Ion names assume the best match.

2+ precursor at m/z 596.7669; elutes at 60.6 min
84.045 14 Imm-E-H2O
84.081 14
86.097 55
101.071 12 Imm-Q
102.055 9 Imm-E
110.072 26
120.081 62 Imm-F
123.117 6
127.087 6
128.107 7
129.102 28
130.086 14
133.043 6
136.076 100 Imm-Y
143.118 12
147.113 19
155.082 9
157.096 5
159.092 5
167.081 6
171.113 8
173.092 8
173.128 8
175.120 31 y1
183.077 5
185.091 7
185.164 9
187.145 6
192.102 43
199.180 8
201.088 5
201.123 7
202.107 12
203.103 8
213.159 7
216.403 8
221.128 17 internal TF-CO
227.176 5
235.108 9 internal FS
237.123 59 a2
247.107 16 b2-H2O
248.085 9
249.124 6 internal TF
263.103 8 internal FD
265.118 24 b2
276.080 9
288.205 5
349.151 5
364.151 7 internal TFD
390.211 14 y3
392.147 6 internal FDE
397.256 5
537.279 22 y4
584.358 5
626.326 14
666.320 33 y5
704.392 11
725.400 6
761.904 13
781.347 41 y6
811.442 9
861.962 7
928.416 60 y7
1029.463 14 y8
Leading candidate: YTFDEFSQR, very strong, 99%
Monoisotopic mass: 1191.5197 Da; Mass error: -0.3 ppm; Cleavages seen: 7 of 8; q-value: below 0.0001; Protein: Unconventional myosin-VIIb (Myo7b, Q99MZ6); Species: Mus musculus; Residues the ladder does not order: S7-Q8

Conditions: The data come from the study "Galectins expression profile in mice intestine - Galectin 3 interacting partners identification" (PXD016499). The sample material stems from Mus musculus. Experimental condition: strain: C57BL/6; material: jejunum enterocytes. Enzymatic digestion was performed using trypsin. The data were collected using HCD fragmentation.